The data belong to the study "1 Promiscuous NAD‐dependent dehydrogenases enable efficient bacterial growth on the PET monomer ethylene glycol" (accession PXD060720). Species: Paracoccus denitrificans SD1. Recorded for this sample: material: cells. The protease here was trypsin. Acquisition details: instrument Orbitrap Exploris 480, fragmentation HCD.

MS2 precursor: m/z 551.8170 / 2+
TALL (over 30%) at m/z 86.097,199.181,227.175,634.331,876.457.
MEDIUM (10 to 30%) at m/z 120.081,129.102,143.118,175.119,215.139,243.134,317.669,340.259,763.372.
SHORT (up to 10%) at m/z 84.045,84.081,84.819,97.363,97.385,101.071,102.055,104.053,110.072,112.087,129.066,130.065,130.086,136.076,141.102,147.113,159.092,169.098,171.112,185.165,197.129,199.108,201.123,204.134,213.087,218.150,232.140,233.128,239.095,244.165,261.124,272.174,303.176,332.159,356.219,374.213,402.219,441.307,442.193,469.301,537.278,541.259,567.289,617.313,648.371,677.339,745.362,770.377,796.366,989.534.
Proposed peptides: {"LLLEPYAAGR": "99%"}
Modified residues: none | Error: +1.1 ppm | Share of listed intensity explained: 80% | Protein match: Transcriptional regulator, GntR family (Pden_0240, A1AYL0) | Protein positions: 101-110 | Protein's organism: Paracoccus denitrificans | Precursor neutral mass: 1101.619 Da | Order not fixed by the main ion series: none
Fragment ions:
  175.119 y1
  232.140 y2
  303.176 y3
  374.213 y4
  537.278 y5
  634.331 y6
  317.669 y6(2+)
  763.372 y7
  876.457 y8
  989.534 y9
  227.175 b2
  340.259 b3
  469.301 b4
  745.362 y7-H2O
  199.181 a2
  441.307 a4
  101.071 int. AG-CO
  129.066 int. AG
  215.139 int. LE-CO
  233.128 int. PY-CO
  243.134 int. LE
  261.124 int. PY
  332.159 int. PYA
  356.219 int. LLE
  84.045 imm. E-H2O
  86.097 imm. L/I
  102.055 imm. E
  112.087 imm. R-NH3
  136.076 imm. Y